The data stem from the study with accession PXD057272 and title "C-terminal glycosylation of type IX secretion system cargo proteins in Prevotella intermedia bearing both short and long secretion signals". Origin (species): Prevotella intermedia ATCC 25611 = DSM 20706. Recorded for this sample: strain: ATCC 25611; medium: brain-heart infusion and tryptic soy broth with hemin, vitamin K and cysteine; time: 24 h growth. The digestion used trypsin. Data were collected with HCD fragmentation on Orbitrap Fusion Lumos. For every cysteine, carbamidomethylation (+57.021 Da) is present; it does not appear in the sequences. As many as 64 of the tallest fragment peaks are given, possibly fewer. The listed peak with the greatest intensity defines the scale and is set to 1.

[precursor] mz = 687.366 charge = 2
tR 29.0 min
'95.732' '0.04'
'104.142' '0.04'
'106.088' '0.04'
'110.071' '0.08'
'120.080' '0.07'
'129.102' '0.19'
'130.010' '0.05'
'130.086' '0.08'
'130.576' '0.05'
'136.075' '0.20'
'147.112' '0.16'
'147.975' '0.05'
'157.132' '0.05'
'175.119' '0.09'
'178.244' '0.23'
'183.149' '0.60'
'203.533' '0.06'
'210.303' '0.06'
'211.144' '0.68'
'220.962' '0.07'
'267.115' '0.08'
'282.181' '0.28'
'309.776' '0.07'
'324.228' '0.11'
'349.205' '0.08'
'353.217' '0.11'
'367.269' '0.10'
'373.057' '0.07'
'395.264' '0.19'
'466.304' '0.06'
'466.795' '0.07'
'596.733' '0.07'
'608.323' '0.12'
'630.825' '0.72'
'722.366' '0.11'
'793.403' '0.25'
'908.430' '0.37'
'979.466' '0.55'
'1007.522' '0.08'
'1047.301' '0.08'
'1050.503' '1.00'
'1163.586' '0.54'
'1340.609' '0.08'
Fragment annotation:
y(1)-H2O	129.102
y(1)-NH3	130.086
y(1)	147.112
a(2)	183.149
b(2)	211.144
int. PLA	282.181
b(3)	324.228
y(3)	349.205
int. PLAA	353.217
a(4)	367.269
b(4)	395.264
b(5)	466.304
y(6)	608.323
y(13)++	630.825
y(7)	722.366
y(8)	793.403
y(9)	908.430
y(10)	979.466
b(11)-H2O	1007.522
y(11)	1050.503
y(12)	1163.586
Peptide matches:
1) LPLAADANTGTTTK (0.99)
Explained intensity: 79%; Bonds covered: 10 of 13; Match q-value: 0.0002; Stretches of unproven order: T9-T11